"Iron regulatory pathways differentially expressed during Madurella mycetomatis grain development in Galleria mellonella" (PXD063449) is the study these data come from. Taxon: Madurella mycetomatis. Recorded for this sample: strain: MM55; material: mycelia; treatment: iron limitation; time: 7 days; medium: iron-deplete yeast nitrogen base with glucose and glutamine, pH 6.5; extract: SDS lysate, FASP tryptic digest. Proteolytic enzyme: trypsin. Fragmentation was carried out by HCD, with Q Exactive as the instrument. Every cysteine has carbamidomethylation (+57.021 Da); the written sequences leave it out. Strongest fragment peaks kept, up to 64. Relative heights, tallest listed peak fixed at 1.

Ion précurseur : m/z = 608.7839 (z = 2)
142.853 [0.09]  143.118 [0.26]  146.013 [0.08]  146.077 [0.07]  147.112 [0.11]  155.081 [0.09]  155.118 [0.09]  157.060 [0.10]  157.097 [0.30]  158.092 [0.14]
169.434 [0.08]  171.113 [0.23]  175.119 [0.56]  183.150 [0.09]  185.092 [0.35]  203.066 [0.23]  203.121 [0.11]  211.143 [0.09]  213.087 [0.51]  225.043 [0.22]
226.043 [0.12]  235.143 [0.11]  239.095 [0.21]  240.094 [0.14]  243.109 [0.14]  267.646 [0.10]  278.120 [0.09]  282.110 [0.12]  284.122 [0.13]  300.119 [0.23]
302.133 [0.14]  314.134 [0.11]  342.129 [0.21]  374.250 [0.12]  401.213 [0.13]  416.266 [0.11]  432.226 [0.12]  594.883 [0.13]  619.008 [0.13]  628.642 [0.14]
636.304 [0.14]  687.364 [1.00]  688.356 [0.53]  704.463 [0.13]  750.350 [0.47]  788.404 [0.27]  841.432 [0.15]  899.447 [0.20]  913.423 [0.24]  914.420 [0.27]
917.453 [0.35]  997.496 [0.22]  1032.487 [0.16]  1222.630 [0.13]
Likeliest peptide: SPDETPLGMNR
Estimated probability: 99%
Modified residues: none
Chemical formula: C49H81N15O19S
Calculated monoisotopic mass: 1215.5554 Da
Mass error: -1.8 ppm
Matched intensity: 36%
Bonds covered: 5 of 10
Source protein: Ubiquitin-like 1-activating enzyme E1A (MMYC01_204965, A0A175W4X4)
Precursor neutral mass: 1215.553 Da
Peak labels:
157.097 → a2+
158.092 → y1-NH3+
175.119 → y1+
185.092 → b2+
282.110 → b3-H2O+
300.119 → b3+
342.129 → PDE internal
687.364 → y6+
788.404 → y7+
899.447 → y8-H2O+
917.453 → y8+
1032.487 → y9+